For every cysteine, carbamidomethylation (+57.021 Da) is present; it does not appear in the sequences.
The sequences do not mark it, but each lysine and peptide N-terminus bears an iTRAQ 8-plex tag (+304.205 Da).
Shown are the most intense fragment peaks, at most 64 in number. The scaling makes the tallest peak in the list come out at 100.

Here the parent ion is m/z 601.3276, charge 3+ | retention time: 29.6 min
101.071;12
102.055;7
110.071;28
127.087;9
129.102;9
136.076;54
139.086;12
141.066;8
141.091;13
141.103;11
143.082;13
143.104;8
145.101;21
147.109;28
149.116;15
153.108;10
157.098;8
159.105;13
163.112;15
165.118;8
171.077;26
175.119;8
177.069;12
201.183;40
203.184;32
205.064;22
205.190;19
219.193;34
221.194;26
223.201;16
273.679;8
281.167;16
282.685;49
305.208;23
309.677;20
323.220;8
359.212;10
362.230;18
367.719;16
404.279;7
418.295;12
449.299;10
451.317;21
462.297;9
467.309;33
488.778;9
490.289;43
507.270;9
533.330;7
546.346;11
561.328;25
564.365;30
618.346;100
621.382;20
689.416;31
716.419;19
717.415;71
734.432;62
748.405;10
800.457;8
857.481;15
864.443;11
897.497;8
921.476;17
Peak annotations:
101.071 → imm Q
282.685 → y2²⁺
305.208 → cleaved tag
359.212 → y4-NH3²⁺
362.230 → b1
367.719 → y4²⁺
451.317 → y1
462.297 → a2
490.289 → b2
533.330 → a3
561.328 → b3
564.365 → y2
618.346 → b4
621.382 → y3
689.416 → a5
716.419 → y4-H2O
717.415 → b5
734.432 → y4
800.457 → b6-CH4SO
864.443 → b6
921.476 → b7
First choice: GQAGVM[Oxidation]GFP[Oxidation]GP[Oxidation]K
Match probability: 90%
Mods: oxidation on M6, oxidation on P9 and oxidation on P11
Formula: C65[13C]14H128N20[15N]2O23S
Backbone bonds with an ion: 11 of 11

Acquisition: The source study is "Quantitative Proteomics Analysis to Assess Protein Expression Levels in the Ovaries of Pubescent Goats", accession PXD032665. The sample analysed here came from Capra hircus. Recorded for this sample: strain: Anhui white goat; material: ovary; itraq mix: prepubertal and pubertal ovaries. Proteins were cut into peptides with trypsin. The instrument was Q Exactive HF.